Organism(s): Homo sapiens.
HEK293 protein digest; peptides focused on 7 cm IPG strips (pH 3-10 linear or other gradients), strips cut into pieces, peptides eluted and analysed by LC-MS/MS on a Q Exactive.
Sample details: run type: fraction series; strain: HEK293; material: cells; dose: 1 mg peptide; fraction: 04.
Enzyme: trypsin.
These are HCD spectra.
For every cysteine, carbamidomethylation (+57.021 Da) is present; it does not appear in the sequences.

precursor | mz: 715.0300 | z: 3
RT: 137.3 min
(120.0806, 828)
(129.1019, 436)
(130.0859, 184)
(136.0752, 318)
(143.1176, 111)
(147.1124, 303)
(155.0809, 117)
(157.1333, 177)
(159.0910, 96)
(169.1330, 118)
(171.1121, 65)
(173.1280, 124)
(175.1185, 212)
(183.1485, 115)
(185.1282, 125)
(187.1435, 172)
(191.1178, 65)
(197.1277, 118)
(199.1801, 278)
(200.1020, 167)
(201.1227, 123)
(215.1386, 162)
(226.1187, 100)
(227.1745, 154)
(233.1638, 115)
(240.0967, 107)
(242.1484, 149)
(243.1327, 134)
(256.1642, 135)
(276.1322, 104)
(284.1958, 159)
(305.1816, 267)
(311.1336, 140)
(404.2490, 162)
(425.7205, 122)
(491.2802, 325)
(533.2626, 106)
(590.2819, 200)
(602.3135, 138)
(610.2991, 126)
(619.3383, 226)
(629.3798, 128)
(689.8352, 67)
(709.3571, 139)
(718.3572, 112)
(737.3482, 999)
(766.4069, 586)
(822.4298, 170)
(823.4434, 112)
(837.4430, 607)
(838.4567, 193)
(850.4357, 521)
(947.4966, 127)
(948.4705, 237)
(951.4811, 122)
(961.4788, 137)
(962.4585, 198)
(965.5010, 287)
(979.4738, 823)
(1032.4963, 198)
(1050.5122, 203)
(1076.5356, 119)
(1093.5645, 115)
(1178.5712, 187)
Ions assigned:
mz,ion
147.1124,y1 +K
305.1816,y3 +GT
404.2490,y4 +V
491.2802,y5 +S
619.3383,y6 +Q
766.4069,y7 +F
837.4430,y8 +A
965.5010,y9 +Q
1093.5645,y10 +Q
533.2626,b3 +[Carbamyl]-RWF
590.2819,b4 +G
737.3482,b5 +F
850.4357,b6 +L
425.7205,b6++
979.4738,b7 +E
1050.5122,b8 +A
1178.5712,b9 +Q
129.1019,y1-H2O
130.0859,y1-NH3
602.3135,y6-NH3
947.4966,y9-H2O
1076.5356,y10-NH3
1032.4963,b8-H2O
951.4811,a7
709.3571,precursor-NH3+++
200.1020,internal AQ
215.1386,internal LE-CO
243.1327,internal LE
276.1322,internal FQ
120.0806,imm. F
159.0910,imm. W
Ranking:
  [Carbamyl]-RWFGFLEAQQAFQSVGTK | high
Mods: carbamylation on the N-terminus | Elemental formula: C99H143N27O27 | Calculated monoisotopic mass: 2142.0647 Da | Backbone bonds with an ion: 14 of 17 | Protein match: Bifunctional glutamate/proline--tRNA ligase (EPRS1, P07814) | Protein positions: 149-166 | Species: Homo sapiens | Observed mass: 2142.068 Da